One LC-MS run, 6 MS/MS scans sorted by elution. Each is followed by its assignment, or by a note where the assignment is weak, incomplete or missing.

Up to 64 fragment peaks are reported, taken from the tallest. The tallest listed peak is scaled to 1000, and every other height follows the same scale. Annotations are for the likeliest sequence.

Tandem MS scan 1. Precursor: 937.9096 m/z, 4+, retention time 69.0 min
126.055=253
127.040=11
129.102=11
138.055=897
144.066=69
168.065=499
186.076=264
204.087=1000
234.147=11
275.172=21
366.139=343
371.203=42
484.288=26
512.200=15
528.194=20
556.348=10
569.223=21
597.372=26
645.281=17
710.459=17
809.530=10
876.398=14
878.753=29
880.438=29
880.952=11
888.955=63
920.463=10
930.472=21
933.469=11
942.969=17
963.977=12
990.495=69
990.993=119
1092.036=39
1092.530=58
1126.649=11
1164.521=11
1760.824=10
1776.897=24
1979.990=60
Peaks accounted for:
234.147  y2 +SK
371.203  y3 +H
484.288  y4 +I
597.372  y5 +I
710.459  y6 +I
809.530  y7 +V
1126.649  y10 +TTD
129.102  y1-H2O
138.055  HexNAc fragment oxonium
144.066  HexNAc fragment oxonium
168.065  HexNAc-2H2O oxonium
186.076  HexNAc-H2O oxonium
204.087  HexNAc oxonium
366.139  HexHexNAc oxonium
512.200  HexHexNAcFuc oxonium
528.194  Hex2HexNAc oxonium
888.955  Y0++
990.495  Y1++
1092.036  Y2++
1776.897  Y0
1979.990  Y1
990.993  Y1++ isotope
1092.530  Y2++ isotope
Peptide: FTC[Carbamidomethyl]N[Glycan:HexNAc5Hex5Fuc1]QTTDVIIIHSK
P(correct): 90%
Calculated mass: 3747.6065 Da
Precursor error: +0.7 ppm
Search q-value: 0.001
Protein's organism: Mus musculus

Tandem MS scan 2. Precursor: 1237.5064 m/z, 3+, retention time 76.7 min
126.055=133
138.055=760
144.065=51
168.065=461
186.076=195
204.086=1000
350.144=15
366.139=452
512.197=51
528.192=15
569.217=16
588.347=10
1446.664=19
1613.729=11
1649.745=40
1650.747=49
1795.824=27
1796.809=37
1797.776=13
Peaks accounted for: none
Peptide: unidentified

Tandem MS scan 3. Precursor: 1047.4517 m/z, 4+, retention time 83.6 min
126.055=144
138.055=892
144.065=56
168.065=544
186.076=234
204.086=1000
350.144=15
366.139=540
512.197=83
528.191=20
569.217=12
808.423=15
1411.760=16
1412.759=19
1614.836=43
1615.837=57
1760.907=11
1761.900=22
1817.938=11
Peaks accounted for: none
Peptide: unknown

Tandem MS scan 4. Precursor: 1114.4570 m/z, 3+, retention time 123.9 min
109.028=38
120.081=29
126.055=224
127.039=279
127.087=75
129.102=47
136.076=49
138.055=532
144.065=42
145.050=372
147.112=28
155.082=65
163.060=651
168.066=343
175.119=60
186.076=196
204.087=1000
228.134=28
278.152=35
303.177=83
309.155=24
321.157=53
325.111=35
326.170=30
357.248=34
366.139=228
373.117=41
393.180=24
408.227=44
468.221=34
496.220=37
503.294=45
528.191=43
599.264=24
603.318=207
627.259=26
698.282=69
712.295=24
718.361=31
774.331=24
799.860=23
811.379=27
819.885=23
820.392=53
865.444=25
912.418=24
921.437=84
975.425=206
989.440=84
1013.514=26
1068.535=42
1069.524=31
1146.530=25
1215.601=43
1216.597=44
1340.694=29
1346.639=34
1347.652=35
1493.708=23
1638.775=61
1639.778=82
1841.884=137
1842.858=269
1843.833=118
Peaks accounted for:
175.119  y1 +R
303.177  y3 +GA
503.294  y5 +SL
496.220  b5
627.259  b6 +M
774.331  b7 +F
468.221  a5
599.264  a6
138.055  HexNAc fragment oxonium
144.065  HexNAc fragment oxonium
168.066  HexNAc-2H2O oxonium
186.076  HexNAc-H2O oxonium
204.087  HexNAc oxonium
366.139  HexHexNAc oxonium
528.191  Hex2HexNAc oxonium
819.885  Y0++
921.437  Y1++
1638.775  Y0
120.081  immonium F
136.076  immonium Y
1639.778  Y0 isotope
Peptide: GAGYFMFFN[Glycan:HexNAc2Hex8]TSLGAR
P(correct): 90%
Calculated mass: 3340.3474 Da
Precursor error: +0.5 ppm
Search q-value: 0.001
Protein's organism: Mus musculus

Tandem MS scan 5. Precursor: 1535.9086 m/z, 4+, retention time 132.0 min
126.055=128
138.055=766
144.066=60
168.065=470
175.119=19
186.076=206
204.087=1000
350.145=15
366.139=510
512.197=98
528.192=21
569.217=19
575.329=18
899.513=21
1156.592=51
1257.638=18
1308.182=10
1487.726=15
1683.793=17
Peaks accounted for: none
Peptide: unknown

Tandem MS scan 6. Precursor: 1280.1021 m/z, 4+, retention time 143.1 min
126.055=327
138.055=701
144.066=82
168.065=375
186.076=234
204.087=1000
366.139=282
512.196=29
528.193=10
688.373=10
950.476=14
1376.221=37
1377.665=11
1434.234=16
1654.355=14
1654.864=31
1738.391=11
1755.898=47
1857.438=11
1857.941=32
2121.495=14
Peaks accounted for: none
Peptide: no peptide assigned

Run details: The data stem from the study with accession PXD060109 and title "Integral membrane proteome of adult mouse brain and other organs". The material is from Mus musculus. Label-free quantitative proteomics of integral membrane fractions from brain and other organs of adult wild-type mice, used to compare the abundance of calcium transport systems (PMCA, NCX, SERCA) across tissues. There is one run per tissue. Sample conditions: genotype: wild type; material: kidney; extract: integral membrane fraction (carbonate-extracted); time: adult. Proteins were proteolysed with trypsin.